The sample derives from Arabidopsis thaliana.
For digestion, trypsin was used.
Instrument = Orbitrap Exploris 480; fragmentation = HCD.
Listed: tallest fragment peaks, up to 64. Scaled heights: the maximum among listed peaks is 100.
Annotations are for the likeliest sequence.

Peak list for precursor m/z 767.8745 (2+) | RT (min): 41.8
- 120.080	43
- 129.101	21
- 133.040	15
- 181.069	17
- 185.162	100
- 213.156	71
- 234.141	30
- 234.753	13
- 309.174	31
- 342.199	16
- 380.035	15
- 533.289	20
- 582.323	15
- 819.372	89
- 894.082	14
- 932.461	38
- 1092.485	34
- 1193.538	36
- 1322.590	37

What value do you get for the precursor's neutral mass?
From (m/z − 1.00728) × 2 we get 1533.734 Da.

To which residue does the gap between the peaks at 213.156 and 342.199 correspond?
The distance between the peaks is 129.043, which fits the residue mass of glutamate (E), 129.043.

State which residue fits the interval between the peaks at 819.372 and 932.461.
A difference of 113.089 is observed; it matches leucine or isoleucine (L/I), residue mass 113.084.

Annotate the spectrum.
- 234.141: y(2) +SK
- 533.289: y(5) +EGI
- 819.372: y(8) +GND
- 932.461: y(9) +L
- 1092.485: y(10) +C(+57.02)
- 1193.538: y(11) +T
- 1322.590: y(12) +E
- 213.156: b(2) +VL
- 342.199: b(3) +E
- 129.101: y(1)-H2O
- 185.162: a(2)
- 133.040: immonium C(cam)

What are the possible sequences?
#1 VLETC(+57.02)LGNDEGISK - 0.99